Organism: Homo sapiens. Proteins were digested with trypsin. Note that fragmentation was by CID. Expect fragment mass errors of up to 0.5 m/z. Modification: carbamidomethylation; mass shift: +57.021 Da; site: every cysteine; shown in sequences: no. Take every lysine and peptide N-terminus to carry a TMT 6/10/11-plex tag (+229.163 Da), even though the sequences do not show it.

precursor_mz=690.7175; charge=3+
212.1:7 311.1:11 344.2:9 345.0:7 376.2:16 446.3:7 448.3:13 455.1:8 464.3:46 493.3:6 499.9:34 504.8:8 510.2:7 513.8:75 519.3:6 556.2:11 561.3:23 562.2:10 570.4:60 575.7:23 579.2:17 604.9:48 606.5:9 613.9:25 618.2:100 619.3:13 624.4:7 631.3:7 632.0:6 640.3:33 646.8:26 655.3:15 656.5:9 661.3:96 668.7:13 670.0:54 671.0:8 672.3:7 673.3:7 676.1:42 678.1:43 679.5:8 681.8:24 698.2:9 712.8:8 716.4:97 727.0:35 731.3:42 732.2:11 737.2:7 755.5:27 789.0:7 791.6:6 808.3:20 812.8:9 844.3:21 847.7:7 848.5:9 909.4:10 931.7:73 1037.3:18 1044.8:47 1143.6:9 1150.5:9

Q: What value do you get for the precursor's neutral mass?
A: 2069.131 Da, obtained as 3 × (m/z − 1.00728).

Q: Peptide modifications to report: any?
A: No, nothing to report.

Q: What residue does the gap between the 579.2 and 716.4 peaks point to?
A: Gap: 137.2 | Match: histidine (H) | Residue mass: 137.1

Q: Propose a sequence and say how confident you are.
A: DFSHPNVLSLLGICLR
Confidence: 0.99
Alternative assignments: none close

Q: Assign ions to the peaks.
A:
  448.3 y3
  618.2 y5
  731.3 y6
  844.3 y7
  931.7 y8
  1044.8 y9
  1143.6 y10
  678.1 y12^2
  579.2 b3
  716.4 b4
  570.4 b8^2
  613.9 b9^2
  727.0 b11^2
  755.5 b12^2
  698.2 b4-H2O
  909.4 b6-H2O
  604.9 b9-H2O^2
  661.3 b10-H2O^2
  464.3 a2 or b6^2
  619.3 y5 iso1
  732.2 y6 iso1